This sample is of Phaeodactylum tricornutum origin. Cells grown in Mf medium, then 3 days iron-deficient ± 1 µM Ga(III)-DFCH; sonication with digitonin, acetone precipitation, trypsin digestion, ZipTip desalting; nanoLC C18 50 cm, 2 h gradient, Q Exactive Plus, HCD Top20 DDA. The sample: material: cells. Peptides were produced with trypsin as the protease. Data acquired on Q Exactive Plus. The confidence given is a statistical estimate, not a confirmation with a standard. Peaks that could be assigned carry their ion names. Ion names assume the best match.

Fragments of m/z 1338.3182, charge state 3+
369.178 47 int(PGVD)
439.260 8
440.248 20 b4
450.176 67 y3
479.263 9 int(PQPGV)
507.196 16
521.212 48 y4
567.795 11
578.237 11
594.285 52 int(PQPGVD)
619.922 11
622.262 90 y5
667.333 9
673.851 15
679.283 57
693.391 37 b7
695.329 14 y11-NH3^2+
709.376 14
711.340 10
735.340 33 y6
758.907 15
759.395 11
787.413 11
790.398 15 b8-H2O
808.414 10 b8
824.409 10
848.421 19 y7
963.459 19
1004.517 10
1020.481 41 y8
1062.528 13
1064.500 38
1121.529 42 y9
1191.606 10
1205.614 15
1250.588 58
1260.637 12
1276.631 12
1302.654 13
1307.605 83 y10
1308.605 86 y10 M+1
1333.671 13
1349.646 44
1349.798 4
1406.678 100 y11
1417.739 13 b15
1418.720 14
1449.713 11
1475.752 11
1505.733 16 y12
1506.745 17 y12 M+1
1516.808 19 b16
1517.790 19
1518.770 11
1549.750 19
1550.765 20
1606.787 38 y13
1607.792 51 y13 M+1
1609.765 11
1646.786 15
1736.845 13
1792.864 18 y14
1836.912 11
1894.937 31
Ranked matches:
1. ITPQPGVDPVEAAAAVAGESSTATWTVVWTD[+57.0215]LLTAC[+57.0215]DR, 40%